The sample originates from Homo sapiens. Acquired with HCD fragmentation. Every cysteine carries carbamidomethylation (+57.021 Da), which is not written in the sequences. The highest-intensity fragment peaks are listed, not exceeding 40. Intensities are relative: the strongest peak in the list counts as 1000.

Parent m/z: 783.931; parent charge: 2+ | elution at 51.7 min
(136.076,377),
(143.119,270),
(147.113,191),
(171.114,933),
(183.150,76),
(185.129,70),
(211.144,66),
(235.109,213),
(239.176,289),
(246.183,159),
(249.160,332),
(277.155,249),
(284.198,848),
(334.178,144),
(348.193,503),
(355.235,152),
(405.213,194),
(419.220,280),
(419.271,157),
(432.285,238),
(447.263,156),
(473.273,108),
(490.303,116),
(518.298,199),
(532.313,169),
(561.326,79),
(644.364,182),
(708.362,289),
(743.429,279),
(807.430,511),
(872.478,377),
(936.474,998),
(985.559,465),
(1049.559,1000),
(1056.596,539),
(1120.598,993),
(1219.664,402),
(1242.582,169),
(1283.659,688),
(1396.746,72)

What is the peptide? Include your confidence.
VALYALEVM[Oxidation]ESVVK, probability 0.99

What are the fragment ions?
- y9, 1049.56
- y8, 936.47
- y10, 1120.60
- b2, 171.11
- b3, 284.20
- y11, 1283.66
- y10-64, 1056.60
- y7, 807.43
- int ALY, 348.19
- y9-64, 985.56
- y11-64, 1219.66
- imm Y, 136.08
- y8-64, 872.48
- int LY-28, 249.16
- y6, 708.36
- y7-64, 743.43
- a2, 143.12
- int LY, 277.16
- y4, 432.29
- int YA, 235.11
- b5, 518.30
- y1, 147.11
- y6-64, 644.36
- y2, 246.18
- b4, 447.26
- a5, 490.30
- y5, 561.33
- y12, 1396.75
- int AL, 185.13

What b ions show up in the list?
b2, b3, b4 and b5.

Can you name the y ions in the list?
y1, y2, y4, y5, y6, y7, y8, y9, y10, y11 and y12.

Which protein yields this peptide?
Hepatocyte growth factor-regulated tyrosine kinase substrate (HGS, O14964), residues 60 to 73.